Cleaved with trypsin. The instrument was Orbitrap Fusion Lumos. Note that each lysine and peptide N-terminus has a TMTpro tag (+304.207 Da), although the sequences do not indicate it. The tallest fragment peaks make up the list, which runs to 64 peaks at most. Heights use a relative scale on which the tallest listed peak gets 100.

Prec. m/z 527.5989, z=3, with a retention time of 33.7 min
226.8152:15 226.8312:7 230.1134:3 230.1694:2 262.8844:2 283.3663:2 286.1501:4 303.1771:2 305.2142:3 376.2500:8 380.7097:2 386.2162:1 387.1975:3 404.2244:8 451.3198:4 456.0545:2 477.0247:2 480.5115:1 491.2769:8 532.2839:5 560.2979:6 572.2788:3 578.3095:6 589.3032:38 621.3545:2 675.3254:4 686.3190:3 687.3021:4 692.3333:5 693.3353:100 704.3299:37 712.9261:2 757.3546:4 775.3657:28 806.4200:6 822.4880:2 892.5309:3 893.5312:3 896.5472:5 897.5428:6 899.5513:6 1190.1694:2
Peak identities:
* 303.1771 = y2 +QR
* 404.2244 = y3 +T
* 532.2839 = y4 +Q
* 589.3032 = y5 +G
* 704.3299 = y6 +D
* 775.3657 = y7 +A
* 376.2500 = b1 +A
* 491.2769 = b2 +D
* 578.3095 = b3 +S
* 693.3353 = b4 +D
* 806.4200 = b5 +I
* 286.1501 = y2-17
* 386.2162 = y3-18
* 387.1975 = y3-17
* 572.2788 = y5-17
* 686.3190 = y6-18
* 687.3021 = y6-17
* 757.3546 = y7-18
* 560.2979 = b3-18
* 675.3254 = b4-18
* 230.1134 = internal QT
* 305.2142 = cleaved tag
Interpretation: ADSDIADGQTQR, almost certain
Mass error: -0.9 ppm
Intensity explained: 79%
Neutral mass: 1579.775 Da
Order not shown by the fragments: Q11-R12